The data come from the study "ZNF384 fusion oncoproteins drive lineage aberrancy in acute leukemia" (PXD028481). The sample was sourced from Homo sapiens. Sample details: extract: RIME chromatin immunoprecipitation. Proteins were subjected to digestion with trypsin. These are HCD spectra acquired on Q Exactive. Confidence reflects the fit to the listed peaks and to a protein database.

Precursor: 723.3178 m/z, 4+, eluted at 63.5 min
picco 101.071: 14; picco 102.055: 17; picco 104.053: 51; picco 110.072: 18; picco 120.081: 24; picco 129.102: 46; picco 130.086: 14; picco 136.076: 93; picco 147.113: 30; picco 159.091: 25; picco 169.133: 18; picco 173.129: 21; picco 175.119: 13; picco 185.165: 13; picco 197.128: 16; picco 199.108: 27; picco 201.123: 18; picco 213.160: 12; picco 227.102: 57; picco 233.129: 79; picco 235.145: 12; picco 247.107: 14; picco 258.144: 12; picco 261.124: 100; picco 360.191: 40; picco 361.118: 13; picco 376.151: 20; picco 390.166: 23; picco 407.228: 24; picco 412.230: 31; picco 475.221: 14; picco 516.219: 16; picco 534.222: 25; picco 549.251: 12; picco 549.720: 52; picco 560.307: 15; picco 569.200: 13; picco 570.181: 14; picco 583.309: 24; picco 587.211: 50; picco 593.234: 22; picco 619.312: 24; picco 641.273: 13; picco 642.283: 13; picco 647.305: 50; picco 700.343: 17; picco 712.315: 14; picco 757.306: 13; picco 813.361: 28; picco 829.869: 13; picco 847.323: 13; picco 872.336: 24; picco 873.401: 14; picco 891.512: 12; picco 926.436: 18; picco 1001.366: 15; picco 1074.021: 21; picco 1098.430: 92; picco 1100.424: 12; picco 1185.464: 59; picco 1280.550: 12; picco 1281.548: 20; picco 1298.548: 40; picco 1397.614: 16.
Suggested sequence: M[Oxidation]LESGLPEMNDPYVLSPEDDDDHQK [0.99]
Error: +3.5 ppm
Matched intensity: 77%
Backbone bonds with an ion: 14 of 24
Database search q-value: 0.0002
Protein's organism: Homo sapiens
Peak annotations:
101.071 → Q immonium
102.055 → E immonium
104.053 → M immonium
110.072 → H immonium
129.102 → y1-H2O
130.086 → y1-NH3
136.076 → Y immonium
147.113 → y1
173.129 → int. LS-CO
185.165 → int. VL-CO
197.128 → b2-CH4SO
199.108 → int. PE-CO
201.123 → int. LS
213.160 → int. VL
227.102 → int. PE
233.129 → a2
258.144 → y2-NH3
261.124 → b2
360.191 → int. PYV
361.118 → int. MND
376.151 → int. DPY
390.166 → b3
412.230 → y3
475.221 → int. DPYV
534.222 → b5
549.720 → y9²⁺
560.307 → int. PYVLS
583.309 → b6-CH4SO
587.211 → int. PEMND
593.234 → y10²⁺
619.312 → a6
642.283 → y5
647.305 → b6
757.306 → y6
872.336 → y7
873.401 → b8
1098.430 → y9
1185.464 → y10
1298.548 → y11
1397.614 → y12